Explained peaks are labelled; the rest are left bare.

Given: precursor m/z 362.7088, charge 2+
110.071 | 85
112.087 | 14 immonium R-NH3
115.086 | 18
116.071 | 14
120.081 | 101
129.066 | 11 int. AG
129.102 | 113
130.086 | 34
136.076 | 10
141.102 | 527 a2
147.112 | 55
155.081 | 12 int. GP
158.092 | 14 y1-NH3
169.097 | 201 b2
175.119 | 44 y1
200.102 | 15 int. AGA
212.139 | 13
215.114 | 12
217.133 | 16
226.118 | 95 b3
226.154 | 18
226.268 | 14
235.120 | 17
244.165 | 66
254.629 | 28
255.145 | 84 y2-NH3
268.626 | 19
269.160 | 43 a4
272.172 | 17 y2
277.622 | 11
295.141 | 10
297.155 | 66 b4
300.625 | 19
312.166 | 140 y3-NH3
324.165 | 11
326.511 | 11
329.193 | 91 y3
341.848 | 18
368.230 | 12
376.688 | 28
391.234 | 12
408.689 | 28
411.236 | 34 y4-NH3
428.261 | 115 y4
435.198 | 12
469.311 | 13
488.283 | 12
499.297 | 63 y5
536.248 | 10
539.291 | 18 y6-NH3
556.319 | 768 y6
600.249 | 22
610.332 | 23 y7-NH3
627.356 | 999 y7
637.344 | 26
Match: PAGAVGPR (high)
Monoisotopic mass: 723.4028 Da
Explained intensity: 79%
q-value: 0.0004
From protein: Collagen alpha-2(I) chain (COL1A2, P08123)
Neutral mass: 723.403 Da
Cleavage: one end was not made by the enzyme

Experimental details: enzyme=trypsin. Note that the instrument was Orbitrap Exploris 480.